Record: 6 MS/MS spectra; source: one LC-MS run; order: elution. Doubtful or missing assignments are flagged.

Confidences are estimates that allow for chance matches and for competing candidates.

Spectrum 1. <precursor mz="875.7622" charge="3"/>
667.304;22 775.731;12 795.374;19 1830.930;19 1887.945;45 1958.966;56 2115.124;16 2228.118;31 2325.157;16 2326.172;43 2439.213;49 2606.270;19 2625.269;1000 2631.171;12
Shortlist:
1) GEGGPP(ox)GVAGPP(ox)GGSGPAGPP(ox)GPQGVKGER	long shot, 25%
Neutral mass: 2624.265 Da
Fragment annotation:
667.304 → b8
795.374 → b10
1830.930 → y20
1887.945 → y21
1958.966 → y22
2228.118 → y25
2325.157 → y26
2326.172 → y26 M+1
2439.213 → y28
2625.269 → p

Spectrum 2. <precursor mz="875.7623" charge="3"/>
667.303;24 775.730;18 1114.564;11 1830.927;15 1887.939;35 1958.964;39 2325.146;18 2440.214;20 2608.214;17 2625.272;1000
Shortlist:
1) GEGGPP(ox)GVAGPP(ox)GGSGPAGPP(ox)GPQGVKGER	long shot, 25%
Neutral mass: 2624.265 Da
Fragment annotation:
667.303 → b8
1114.564 → y25²⁺
1830.927 → y20
1887.939 → y21
1958.964 → y22
2325.146 → y26
2625.272 → p

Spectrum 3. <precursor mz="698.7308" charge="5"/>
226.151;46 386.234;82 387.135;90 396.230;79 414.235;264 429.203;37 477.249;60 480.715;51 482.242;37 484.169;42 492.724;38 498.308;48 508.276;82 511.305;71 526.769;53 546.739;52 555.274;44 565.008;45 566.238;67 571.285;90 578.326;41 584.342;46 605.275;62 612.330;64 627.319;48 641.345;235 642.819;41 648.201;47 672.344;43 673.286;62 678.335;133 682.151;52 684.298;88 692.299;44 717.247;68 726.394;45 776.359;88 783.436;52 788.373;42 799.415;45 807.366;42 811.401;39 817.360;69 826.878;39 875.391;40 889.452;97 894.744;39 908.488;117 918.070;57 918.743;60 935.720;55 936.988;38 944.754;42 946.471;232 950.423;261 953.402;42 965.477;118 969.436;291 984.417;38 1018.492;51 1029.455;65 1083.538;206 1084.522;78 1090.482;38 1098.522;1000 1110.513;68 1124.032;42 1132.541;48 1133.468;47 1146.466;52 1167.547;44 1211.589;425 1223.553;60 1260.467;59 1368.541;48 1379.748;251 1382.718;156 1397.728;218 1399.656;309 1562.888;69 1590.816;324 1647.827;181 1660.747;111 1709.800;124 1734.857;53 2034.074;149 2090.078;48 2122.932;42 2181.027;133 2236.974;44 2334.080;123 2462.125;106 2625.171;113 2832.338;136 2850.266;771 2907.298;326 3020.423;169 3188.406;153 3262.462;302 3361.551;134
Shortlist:
1) AVGDKLPEC(cam)E(cam)ADDGC(cam)PKPPEIAHGYVEHSVR	long shot, 15%
2) AVGDKLPE(cam)C(cam)EADDGC(cam)PKPPEIAHGYVEHSVR	long shot, 15%
Neutral mass: 3488.618 Da
Fragment annotation for the first candidate:
387.135 → internal PEC(cam)
414.235 → internal GDKL
508.276 → internal PPEIA
584.342 → b6
605.275 → b11-H2O²⁺
627.319 → y5
678.335 → y18³⁺
726.394 → y6
889.452 → y7
908.488 → y16²⁺
946.471 → y8
950.423 → b17²⁺
969.436 → y25³⁺
1083.538 → y9
1167.547 → y21²⁺
1590.816 → y14
1709.800 → y30²⁺
2334.080 → y21
3262.462 → y28

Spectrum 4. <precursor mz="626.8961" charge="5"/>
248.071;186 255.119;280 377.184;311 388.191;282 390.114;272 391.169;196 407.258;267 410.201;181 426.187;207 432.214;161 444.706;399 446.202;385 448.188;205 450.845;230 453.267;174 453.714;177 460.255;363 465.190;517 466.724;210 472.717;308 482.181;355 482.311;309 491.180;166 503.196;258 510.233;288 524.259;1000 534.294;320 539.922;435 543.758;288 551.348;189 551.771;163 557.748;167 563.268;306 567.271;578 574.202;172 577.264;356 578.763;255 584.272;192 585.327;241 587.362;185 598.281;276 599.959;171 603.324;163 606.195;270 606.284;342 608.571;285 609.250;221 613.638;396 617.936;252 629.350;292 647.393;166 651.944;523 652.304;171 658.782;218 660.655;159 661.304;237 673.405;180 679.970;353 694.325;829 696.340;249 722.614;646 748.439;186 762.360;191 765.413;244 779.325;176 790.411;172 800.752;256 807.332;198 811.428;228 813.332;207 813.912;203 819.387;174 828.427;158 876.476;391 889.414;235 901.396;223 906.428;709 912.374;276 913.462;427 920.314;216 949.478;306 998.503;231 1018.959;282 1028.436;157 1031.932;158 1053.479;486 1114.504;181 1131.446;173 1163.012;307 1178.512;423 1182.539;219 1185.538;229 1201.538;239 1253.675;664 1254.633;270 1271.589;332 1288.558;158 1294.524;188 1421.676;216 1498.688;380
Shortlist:
1) C(cam)SPHLVLSALTSDNHGAT(-h2o)YAFSGTHYWR	long shot, 30%
Neutral mass: 3129.444 Da
Fragment annotation:
248.071 → b2
410.201 → y6²⁺
444.706 → y7-H2O²⁺
453.714 → y7²⁺
482.181 → b4
524.259 → y3
577.264 → b5-H2O
694.325 → b6
762.360 → y5
819.387 → y6
906.428 → y7
1053.479 → y8
1498.688 → y13

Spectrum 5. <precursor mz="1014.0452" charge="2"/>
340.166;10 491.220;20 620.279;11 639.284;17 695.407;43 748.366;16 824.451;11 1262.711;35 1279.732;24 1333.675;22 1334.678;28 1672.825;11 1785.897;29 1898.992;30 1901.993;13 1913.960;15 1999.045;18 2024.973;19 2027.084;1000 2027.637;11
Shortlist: unknown
Neutral mass: 2026.076 Da

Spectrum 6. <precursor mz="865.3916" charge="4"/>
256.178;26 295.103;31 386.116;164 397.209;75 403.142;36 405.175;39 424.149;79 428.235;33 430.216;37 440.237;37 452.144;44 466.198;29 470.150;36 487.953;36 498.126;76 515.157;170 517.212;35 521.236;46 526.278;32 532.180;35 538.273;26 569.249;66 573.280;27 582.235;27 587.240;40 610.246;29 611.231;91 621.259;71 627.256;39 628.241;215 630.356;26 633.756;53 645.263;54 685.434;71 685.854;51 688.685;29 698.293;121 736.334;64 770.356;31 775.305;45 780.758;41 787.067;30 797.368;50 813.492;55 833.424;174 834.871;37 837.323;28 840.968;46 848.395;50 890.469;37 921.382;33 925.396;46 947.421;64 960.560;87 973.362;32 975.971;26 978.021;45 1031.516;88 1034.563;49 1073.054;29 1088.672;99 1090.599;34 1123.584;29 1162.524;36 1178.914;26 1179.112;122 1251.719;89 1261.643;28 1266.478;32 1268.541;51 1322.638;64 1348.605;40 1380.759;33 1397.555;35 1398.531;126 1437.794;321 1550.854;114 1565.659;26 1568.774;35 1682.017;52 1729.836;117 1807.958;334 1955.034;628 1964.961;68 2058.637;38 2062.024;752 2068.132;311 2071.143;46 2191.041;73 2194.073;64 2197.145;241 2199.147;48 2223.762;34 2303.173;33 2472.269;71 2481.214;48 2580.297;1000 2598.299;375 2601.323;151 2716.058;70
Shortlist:
1) SHC(cam)IAEVEND(-h2o)EMPADLPSLAADFVESKDVC(cam)K	long shot, 15%
2) SHC(cam)IAEVE(-h2o)NDEMPADLPSLAADFVESKDVC(cam)K	long shot, 10%
3) SHC(cam)IAEVENDE(-h2o)MPADLPSLAADFVESKDVC(cam)K	long shot, 10%
Neutral mass: 3457.537 Da
Fragment annotation for the first candidate:
521.236 → y4
569.249 → b5
633.756 → b11²⁺
698.293 → b6
797.368 → b7
833.424 → y15²⁺
848.395 → y7-NH3
1031.516 → y19²⁺
1397.555 → b12
1565.659 → b14
1568.774 → y14
1964.961 → y18
2062.024 → y19

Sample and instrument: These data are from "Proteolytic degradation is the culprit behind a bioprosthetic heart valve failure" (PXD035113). The biological source of the sample is Homo sapiens. For digestion, trypsin was used. Acquisition was done on maXis.